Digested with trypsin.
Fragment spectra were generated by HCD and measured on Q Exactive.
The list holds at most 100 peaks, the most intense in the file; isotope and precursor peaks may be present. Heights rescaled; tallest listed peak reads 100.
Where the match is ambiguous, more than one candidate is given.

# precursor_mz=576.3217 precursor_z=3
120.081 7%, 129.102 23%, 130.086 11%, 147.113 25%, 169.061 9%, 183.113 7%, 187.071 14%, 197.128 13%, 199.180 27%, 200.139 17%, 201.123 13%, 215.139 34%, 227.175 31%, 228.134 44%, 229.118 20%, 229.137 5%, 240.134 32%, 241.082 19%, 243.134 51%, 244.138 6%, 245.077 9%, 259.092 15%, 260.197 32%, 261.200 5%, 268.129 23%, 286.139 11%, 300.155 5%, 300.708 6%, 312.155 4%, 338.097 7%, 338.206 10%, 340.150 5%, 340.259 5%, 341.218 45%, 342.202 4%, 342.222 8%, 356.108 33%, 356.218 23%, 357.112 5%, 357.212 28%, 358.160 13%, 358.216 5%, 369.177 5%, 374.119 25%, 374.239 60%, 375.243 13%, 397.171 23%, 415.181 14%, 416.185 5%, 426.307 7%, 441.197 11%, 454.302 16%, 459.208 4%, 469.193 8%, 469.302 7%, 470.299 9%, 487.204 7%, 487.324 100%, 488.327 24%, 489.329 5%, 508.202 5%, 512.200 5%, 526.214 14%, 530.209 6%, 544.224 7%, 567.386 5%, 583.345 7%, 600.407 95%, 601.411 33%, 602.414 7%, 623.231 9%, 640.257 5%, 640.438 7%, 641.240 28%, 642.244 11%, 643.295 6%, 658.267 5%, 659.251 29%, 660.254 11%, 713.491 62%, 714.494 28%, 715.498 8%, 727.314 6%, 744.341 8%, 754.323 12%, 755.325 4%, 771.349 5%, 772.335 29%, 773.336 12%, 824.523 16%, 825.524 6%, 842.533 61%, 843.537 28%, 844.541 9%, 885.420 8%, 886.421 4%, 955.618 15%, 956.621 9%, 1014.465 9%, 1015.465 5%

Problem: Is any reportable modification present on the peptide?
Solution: Affirmative: deamidation on Q4.

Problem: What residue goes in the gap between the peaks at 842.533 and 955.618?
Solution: A gap of 113.085 fits leucine or isoleucine (L/I), residue mass 113.084.

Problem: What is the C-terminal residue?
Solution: The residue is lysine (K).

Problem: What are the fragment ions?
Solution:
487.324 → y4
600.407 → y5
713.491 → y6
842.533 → y7
374.239 → y3
243.134 → internal LE
341.218 → internal LLN
228.134 → internal LN
215.139 → internal LE-CO
356.108 → internal Q[Deamidated]ED-H2O
601.411 → y5 M+1
260.197 → y2
227.175 → internal IL
659.251 → b6
772.335 → b7
714.494 → y6 M+1
843.537 → y7 M+1
641.240 → b6-H2O
357.212 → y3-NH3
199.180 → internal IL-CO
374.119 → internal Q[Deamidated]ED
147.113 → y1
488.327 → y4 M+1
397.171 → b4-H2O
356.218 → internal ILE
268.129 → b3-H2O
129.102 → y1-H2O
229.118 → internal VQ[Deamidated]
241.082 → internal Q[Deamidated]E-H2O
200.139 → internal LN-CO
824.523 → y7-H2O
454.302 → internal ILLN
259.092 → internal Q[Deamidated]E
955.618 → y8
526.214 → b5-H2O
415.181 → b4
187.071 → b2
201.123 → internal VQ[Deamidated]-CO
375.243 → y3 M+1
358.160 → internal VQ[Deamidated]E
773.336 → b7 M+1
754.323 → b7-H2O
642.244 → b6-H2O M+1
286.139 → b3
660.254 → b6 M+1
130.086 → y1-NH3
338.206 → internal ILE-H2O
245.077 → internal ED
844.541 → y7 M+2
1014.465 → b9
470.299 → y4-NH3
956.621 → y8 M+1
169.061 → b2-H2O
744.341 → a7
342.222 → internal LLN M+1
885.420 → b8
715.498 → y6 M+2
469.302 → internal ILEI
544.224 → b5
602.414 → y5 M+2
487.204 → internal Q[Deamidated]EDI
300.708 → y5^2
244.138 → internal LE M+1
825.524 → y7-H2O M+1
261.200 → y2 M+1
340.259 → internal ILL
489.329 → y4 M+2
358.216 → y3-NH3 M+1
229.137 → internal LN M+1
357.112 → internal Q[Deamidated]ED-H2O M+1
340.150 → internal VQ[Deamidated]E-H2O
1015.465 → b9 M+1
416.185 → b4 M+1
755.325 → b7-H2O M+1
886.421 → b8 M+1
342.202 → internal DIL

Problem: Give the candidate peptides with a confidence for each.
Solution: EGVQ[Deamidated]EDILEILLNLK
Conf.: very strong, 99%